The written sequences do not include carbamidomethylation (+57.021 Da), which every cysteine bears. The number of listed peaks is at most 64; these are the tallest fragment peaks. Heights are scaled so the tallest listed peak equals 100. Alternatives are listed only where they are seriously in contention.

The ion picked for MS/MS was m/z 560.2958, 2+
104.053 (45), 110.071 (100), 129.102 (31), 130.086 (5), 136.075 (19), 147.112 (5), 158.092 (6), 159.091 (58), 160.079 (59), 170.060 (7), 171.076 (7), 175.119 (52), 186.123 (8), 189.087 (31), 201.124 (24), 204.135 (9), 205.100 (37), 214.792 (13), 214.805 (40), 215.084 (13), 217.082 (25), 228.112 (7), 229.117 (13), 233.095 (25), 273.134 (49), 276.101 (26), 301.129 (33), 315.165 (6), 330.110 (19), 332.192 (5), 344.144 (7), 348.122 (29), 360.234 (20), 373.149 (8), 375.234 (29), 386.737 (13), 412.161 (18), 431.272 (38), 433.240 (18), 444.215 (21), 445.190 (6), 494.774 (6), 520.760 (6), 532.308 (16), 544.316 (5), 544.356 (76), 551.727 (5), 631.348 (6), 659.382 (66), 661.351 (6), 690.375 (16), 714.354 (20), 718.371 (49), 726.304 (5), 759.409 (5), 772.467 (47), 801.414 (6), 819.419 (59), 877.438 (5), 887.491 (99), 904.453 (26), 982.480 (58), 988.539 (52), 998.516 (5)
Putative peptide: MTDLDLAGKR
ID confidence: 90%
Also possible: MTDIDLAGKR (confidence 10%)
Molecular formula: C46H82N14O16S
Theoretical neutral mass: 1118.5754 Da
Share of listed intensity explained: 40%
Bond coverage: 8 of 9
Observed mass: 1118.577 Da
Annotated peaks (best match): 104.053 imm M, 158.092 y(1)-NH3, 175.119 y(1), 205.100 a(2), 215.084 b(2)-H2O, 233.095 b(2), 330.110 b(3)-H2O, 344.144 DLD internal, 348.122 b(3), 360.234 y(3), 386.737 y(7)^2+, 431.272 y(4), 445.190 TDLD internal, 494.774 y(9)^2+, 544.356 y(5), 659.382 y(6), 772.467 y(7), 887.491 y(8), 988.539 y(9)
Probably mixed in: HYELSDSIR, 2+, precursor 560.28. Ions: 301.129 b(2), 375.234 y(3), 690.375 y(6), 819.419 y(7), 982.480 y(8)

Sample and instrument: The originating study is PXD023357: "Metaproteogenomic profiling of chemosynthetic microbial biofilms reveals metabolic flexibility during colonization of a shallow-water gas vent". Sample details: organism: microbial mat metagenome (Epsilon- and Gammaproteobacteria); material: filamentous microbial biofilm; setting: shallow-water marine gas vent, about 3 m depth; extract: total protein, Laemmli buffer and urea, in-gel trypsin digest; method: label-free nanoLC-MS/MS, C18, Q Exactive HF, data-dependent acquisition. Protease for the digest: trypsin.